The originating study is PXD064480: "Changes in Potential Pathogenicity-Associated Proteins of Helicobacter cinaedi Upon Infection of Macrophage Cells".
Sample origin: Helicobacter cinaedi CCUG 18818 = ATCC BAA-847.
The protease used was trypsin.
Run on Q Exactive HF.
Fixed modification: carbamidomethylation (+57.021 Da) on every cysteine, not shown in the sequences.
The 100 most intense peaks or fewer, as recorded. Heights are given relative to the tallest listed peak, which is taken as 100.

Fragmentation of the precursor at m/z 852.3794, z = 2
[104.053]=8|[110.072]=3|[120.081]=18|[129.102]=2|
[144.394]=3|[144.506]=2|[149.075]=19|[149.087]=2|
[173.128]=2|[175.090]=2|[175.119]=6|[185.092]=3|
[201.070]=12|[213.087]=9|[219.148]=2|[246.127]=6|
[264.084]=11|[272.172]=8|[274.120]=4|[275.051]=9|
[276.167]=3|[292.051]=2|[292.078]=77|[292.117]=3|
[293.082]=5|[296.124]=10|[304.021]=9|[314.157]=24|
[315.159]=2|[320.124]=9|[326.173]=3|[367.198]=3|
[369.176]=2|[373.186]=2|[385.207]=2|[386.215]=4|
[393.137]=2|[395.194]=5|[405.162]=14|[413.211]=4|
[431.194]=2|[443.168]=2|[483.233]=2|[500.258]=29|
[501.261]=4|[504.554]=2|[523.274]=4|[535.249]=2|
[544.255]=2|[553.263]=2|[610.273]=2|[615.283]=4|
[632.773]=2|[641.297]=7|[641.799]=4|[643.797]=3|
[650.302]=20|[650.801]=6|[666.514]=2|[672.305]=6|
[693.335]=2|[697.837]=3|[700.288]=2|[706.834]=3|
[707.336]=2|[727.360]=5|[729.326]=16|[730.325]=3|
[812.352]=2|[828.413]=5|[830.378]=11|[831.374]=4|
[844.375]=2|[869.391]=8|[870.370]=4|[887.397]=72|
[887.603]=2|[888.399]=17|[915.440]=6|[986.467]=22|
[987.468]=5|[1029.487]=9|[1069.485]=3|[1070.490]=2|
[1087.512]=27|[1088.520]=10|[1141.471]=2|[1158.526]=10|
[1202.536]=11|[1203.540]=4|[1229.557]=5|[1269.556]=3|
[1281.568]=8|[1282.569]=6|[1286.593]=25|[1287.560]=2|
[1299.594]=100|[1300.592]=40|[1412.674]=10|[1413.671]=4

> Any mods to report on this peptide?
Modifications to report: none.

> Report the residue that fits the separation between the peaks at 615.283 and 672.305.
The residue matching the gap of 57.022 is glycine (G), residue mass 57.021.

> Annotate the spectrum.
mz,ion
175.119,y1
276.167,y2
500.258,y4
615.283,y5
672.305,y6
729.326,y7
830.378,y8
887.397,y9
986.467,y10
1087.512,y11
544.255,y11(2+)
1202.536,y12
1299.594,y13
650.302,y13(2+)
1412.674,y14
292.078,b2
405.162,b3
483.233,y4-NH3
869.391,y9-H2O
870.370,y9-NH3
535.249,y11-H2O(2+)
641.297,y13-H2O(2+)
697.837,y14-H2O(2+)
264.084,a2
185.092,internal PD-CO
213.087,internal PD
246.127,internal CL-CO
274.120,internal CL
326.173,internal LPD
104.053,imm(M)
110.072,imm(H)
293.082,b2 M+1
501.261,y4 M+1
641.799,y13-H2O(2+) M+1
650.801,y13(2+) M+1
730.325,y7 M+1
831.374,y8 M+1
888.399,y9 M+1
987.468,y10 M+1
1088.520,y11 M+1
1203.540,y12 M+1
1300.592,y13 M+1
1413.671,y14 M+1

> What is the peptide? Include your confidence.
MCLPDTVGTGGDSHTR
P(correct): 99%
Also possible: none in contention

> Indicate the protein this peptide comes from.
Aconitate hydratase B (acnB, A0AAI8QH17), residues 486 to 501.